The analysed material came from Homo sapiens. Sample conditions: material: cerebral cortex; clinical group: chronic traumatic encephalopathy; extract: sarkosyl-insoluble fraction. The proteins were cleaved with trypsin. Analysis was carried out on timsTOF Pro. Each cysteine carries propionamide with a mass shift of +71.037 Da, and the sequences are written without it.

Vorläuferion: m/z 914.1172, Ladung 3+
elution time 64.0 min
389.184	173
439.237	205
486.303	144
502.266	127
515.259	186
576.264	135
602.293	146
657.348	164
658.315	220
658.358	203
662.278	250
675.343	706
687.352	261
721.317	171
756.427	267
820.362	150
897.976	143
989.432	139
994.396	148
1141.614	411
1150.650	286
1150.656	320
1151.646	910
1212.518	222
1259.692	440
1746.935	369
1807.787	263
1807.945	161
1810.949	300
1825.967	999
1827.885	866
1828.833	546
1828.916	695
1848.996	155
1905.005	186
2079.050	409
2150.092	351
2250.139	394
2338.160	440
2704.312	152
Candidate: GDVMSTACGTPGYVAPEVLAQKPYSK, probability 60%
Measured neutral mass: 2739.330 Da
Interpreted peaks: 662.278 (b7+) | 994.396 (b10+) | 1259.692 (y11+) | 1746.935 (y16+) | 1905.005 (y18+) | 2079.050 (y19+) | 2150.092 (y20+) | 2338.160 (y22+)